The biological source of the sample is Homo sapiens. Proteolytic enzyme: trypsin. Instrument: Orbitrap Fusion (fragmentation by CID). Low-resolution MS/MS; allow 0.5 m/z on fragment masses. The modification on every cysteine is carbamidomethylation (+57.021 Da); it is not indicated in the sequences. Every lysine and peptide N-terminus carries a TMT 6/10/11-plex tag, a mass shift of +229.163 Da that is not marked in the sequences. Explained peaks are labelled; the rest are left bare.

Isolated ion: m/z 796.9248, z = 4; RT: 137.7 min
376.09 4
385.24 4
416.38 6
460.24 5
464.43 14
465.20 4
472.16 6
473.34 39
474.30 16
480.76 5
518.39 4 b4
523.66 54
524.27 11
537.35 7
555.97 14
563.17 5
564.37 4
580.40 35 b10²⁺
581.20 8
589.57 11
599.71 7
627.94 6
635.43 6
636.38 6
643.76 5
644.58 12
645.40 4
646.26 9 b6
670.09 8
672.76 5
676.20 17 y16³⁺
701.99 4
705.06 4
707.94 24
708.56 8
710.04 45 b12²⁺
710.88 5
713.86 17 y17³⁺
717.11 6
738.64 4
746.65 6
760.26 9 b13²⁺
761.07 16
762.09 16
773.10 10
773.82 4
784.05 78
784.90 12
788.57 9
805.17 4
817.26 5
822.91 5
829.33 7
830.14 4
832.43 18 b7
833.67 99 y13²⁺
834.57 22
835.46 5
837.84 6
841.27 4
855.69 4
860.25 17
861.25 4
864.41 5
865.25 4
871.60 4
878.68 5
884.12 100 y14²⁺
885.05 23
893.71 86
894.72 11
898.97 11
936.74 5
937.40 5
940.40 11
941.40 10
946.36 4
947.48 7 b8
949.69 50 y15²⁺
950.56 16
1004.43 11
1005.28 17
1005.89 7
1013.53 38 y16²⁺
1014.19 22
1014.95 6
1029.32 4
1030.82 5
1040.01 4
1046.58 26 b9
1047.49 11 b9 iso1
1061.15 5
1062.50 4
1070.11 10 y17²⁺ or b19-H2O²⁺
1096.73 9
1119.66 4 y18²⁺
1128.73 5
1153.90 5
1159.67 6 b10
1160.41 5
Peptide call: GSGSAGWDVIQMTPQEIAVNLRPGDK
Confidence in the match: 99%
Alternatives: n/a
Mods: only the fixed ones
Chemical formula: C133[13C]8H228N36[15N]2O43S
Calculated monoisotopic mass: 3183.6752 Da
Precursor mass error: -1.6 ppm
Bonds covered: 9 of 25
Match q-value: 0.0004
Protein match: Integrin beta-5 (ITGB5, P18084)
Residues: 98-123
Precursor neutral mass: 3183.670 Da
Order taken from the database: G1-S4, A5-G6, P14-K26